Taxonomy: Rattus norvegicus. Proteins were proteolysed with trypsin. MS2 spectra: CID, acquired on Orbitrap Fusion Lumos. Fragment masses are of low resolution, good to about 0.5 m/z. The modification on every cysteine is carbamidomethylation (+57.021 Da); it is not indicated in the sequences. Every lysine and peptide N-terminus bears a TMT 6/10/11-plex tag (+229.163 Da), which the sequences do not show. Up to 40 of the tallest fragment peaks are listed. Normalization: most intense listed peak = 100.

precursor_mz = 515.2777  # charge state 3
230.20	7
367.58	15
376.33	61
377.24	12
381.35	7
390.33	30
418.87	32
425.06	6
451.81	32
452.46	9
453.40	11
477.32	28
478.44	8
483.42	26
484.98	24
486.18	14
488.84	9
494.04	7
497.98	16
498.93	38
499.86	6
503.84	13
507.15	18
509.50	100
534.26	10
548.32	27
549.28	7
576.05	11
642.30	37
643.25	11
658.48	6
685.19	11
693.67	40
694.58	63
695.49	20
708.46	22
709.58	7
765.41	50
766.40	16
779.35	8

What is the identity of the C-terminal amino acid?
K, lysine.

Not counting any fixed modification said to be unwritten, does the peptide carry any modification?
No reportable modification.

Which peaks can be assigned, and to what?
| m/z | ion |
|---|---|
| 376.33 | y1 |
| 477.32 | y2 |
| 548.32 | y3 |
| 708.46 | y4 |
| 765.41 | y5 |
| 451.81 | y6^2 |
| 642.30 | b3 |
| 779.35 | b4 |
| 418.87 | b5^2 |
| 498.93 | b6^2 |
| 534.26 | b7^2 |
| 381.35 | b4-H2O^2 |
| 390.33 | b4^2 or b8^3 |
| 509.50 | p-H2O^3 |
| 478.44 | y2 iso1 |
| 549.28 | y3 iso1 |
| 643.25 | b3 iso1 |
| 709.58 | y4 iso1 |
| 766.40 | y5 iso1 |

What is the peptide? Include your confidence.
1. FHQHGCATK - very high